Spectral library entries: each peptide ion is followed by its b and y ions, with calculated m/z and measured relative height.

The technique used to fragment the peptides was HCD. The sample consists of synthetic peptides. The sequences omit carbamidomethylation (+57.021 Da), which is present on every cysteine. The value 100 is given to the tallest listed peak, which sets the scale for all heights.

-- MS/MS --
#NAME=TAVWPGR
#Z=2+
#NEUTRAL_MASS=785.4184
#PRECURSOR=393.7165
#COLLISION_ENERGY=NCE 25
Ion m/z,rel_int %,label
173.0921,70,b2
175.1190,8,y1
232.1404,2,y2
258.1399,3,y4++
272.1605,17,b3
307.6741,7,y5++
329.1932,99,y3
343.1927,1,y6++
458.2398,4,b4
515.2725,100,y4
614.3409,94,y5
685.3780,10,y6

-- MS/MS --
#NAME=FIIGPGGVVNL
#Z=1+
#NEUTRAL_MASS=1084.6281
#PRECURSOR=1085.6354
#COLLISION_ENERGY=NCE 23
Ion m/z,rel_int %,label
585.3395,6,b6
642.3610,13,b7
655.3774,29,y7
712.3988,100,y8
741.4294,52,b8
825.4828,48,y9
840.4978,65,b9
954.5407,26,b10

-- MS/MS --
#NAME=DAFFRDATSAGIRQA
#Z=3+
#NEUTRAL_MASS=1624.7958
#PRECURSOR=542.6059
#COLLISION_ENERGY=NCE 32
Ion m/z,rel_int %,label
187.0713,33,b2
334.1397,7,b3
374.2146,12,y3
487.2987,18,y4
544.3202,100,y5
573.3047,5,y11++
615.3573,43,y6
637.3093,7,b5
646.8389,67,y12++
702.3893,43,y7
720.3731,90,y13++
803.4370,9,y8
823.3734,12,b7
924.4210,8,b8
1011.4531,7,b9

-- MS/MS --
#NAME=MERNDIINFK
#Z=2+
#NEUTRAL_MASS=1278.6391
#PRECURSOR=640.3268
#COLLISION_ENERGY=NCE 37
Ion m/z,rel_int %,label
147.1128,96,y1
294.1812,46,y2
408.2242,21,y3
646.2614,100,b5
759.3454,94,b6
872.4294,39,b7
986.4724,68,b8

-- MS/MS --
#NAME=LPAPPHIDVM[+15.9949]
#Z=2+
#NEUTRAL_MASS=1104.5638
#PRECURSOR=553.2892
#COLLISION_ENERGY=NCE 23
Ion m/z,rel_int %,label
166.0532,25,y1
211.1441,16,b2
265.1216,8,y2
282.1812,19,b3
379.2340,1,b4
380.1486,6,y3
412.7022,6,y7++
421.2320,3,b8++
448.2207,12,y8++
470.7662,7,b9++
476.2867,1,b5
493.2327,4,y4
496.7471,100,y9++
613.3456,5,b6
630.2916,2,y5
726.4297,7,b7
824.3971,33,y7
841.4567,7,b8
895.4342,27,y8
940.5251,17,b9
992.4870,6,y9